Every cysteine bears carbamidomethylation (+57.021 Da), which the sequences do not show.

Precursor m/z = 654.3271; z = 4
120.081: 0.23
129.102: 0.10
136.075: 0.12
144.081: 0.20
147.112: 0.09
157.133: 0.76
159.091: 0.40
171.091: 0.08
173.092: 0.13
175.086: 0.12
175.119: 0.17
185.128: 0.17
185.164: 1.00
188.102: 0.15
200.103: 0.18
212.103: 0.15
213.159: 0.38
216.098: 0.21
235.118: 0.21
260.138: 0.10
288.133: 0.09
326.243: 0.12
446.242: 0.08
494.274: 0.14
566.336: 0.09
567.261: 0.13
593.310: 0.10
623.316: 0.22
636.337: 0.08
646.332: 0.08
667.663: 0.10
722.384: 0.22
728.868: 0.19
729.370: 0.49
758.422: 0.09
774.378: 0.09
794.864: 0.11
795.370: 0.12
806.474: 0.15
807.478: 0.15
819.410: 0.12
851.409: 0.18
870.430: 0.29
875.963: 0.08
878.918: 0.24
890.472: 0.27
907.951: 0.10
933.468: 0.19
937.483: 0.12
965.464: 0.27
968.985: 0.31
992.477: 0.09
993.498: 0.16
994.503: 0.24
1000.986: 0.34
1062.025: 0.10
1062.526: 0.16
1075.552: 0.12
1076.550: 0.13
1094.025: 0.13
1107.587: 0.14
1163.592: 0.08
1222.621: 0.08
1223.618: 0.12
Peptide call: VINTWADIINRANLGM[Oxidation]EVM[Oxidation]HER
Match probability: 90%
Mods: oxidation on M16 and oxidation on M19 | Calculated mass: 2613.2792 Da | Cleavages seen: 9 of 21 | Protein's organism: Arabidopsis thaliana | Precursor neutral mass: 2613.279 Da | Residues the ladder does not order: V1-I2, N3-T4, N10-N13, L14-E21
Assigned peaks: {"175.119": "y1", "567.261": "y9^2", "794.864": "y13^2", "851.409": "y14^2", "907.951": "y15^2", "965.464": "y16^2", "1000.986": "y17^2", "667.663": "y17^3", "1094.025": "y18^2", "213.159": "b2", "819.410": "y14-CH4SO^2", "933.468": "y16-CH4SO^2", "968.985": "y17-CH4SO^2", "992.477": "y17-NH3^2", "1062.025": "y18-CH4SO^2", "185.164": "a2", "159.091": "immonium W", "795.370": "y13^2 13C", "1062.526": "y18-CH4SO^2 13C"}

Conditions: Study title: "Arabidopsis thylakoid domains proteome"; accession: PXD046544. The sample originates from Arabidopsis thaliana. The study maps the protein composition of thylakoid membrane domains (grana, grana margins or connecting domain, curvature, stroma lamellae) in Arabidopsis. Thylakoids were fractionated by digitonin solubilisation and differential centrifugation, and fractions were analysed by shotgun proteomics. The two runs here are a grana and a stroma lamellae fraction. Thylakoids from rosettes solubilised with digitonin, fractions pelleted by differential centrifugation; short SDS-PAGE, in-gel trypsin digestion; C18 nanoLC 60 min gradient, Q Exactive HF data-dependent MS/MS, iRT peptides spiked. Sample conditions: strain: Col-0; genotype: wild type; material: thylakoid grana fraction. Protein digestion was performed with trypsin. Fragmentation: HCD.